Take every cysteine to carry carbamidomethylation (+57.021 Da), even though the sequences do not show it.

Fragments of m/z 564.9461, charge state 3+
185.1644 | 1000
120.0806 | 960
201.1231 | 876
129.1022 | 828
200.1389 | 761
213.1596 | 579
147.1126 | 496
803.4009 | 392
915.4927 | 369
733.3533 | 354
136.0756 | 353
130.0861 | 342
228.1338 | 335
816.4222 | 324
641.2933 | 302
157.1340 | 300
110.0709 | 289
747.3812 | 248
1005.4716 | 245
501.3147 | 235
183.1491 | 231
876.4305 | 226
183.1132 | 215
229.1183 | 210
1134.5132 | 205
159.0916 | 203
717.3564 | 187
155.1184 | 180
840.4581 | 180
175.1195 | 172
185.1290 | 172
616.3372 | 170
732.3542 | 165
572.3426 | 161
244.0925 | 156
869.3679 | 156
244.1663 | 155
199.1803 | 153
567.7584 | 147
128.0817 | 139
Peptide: NLALFEEEMDTRPK
Assignment confidence: near certain
Molecular formula: C73H117N19O25S
Intensity explained: 46%
Bonds covered: 10 of 13
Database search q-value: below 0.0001
Precursor neutral mass: 1691.816 Da
Order taken from the database: N1-L2, A3-L4, T11-R12
What each peak is: 147.1126 [y1], 244.1663 [y2], 501.3147 [y4], 616.3372 [y5], 747.3812 [y6], 876.4305 [y7], 1005.4716 [y8], 1134.5132 [y9], 567.7584 [y9 2+], 641.2933 [y10 2+], 733.3533 [y12 2+], 228.1338 [b2], 129.1022 [y1-H2O], 130.0861 [y1-NH3], 200.1389 [a2], 120.0806 [F immonium]

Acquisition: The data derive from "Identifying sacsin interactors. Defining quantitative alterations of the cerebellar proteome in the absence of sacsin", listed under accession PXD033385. Species listed for the study: Homo sapiens and Mus musculus. Recorded for this sample: strain: C57BL/6; material: cerebellum; genotype: Sacs knockout; extract: whole tissue lysate (8 M urea); method: Orbitrap Exploris 480. The digesting enzyme was trypsin. Peptide fragmentation: HCD.